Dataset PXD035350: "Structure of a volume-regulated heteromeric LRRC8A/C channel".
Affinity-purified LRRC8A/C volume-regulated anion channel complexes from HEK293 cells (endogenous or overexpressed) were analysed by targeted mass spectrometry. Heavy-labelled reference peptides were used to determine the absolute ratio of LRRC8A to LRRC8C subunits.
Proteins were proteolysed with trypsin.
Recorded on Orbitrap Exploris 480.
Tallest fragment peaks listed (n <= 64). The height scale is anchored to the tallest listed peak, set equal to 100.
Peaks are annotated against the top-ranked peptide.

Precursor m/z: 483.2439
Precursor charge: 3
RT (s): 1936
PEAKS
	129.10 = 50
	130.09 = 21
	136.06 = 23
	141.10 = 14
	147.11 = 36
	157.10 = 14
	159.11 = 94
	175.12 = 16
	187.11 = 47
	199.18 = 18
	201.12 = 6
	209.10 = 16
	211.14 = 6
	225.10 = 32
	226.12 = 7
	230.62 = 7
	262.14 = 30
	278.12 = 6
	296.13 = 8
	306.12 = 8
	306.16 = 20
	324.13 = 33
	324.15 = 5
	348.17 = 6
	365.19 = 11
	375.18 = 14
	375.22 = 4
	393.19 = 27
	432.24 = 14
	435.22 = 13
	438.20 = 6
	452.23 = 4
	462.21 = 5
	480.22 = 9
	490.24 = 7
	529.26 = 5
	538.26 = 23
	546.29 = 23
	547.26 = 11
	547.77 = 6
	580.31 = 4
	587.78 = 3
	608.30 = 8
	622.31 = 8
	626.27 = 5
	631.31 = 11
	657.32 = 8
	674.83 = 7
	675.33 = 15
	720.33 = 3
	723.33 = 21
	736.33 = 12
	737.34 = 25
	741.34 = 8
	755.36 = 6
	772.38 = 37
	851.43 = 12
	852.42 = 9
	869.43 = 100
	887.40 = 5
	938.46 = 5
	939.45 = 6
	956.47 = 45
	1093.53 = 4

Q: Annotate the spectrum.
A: 147.11: y1; 262.14: y2; 375.22: y3; 432.24: y4; 546.29: y5; 675.33: y6; 772.38: y7; 869.43: y8; 435.22: y8^2; 956.47: y9; 1093.53: y10; 547.26: y10^2; 631.31: y12^2; 674.83: y13^2; 187.11: b2; 129.10: y1-18; 130.09: y1-17; 529.26: y5-17; 657.32: y6-18; 755.36: y7-17; 851.43: y8-18; 938.46: y9-18; 939.45: y9-17; 538.26: y10-18^2; 622.31: y12-18^2; 159.11: a2; 209.10: AH internal; 225.10: HS internal; 278.12: AHS-18 internal; 296.13: AHS internal; 306.16: PAH internal; 324.15: PPE internal; 393.19: SPAH internal; 438.20: PPEN internal; 490.24: PAHSP internal; 608.30: PPENGL internal; 626.27: PENGLD internal

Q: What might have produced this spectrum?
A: VSPAHSPPENGLDK
Est. probability: 99%

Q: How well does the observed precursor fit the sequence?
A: Expected m/z 483.2440; deviation -0.3 ppm.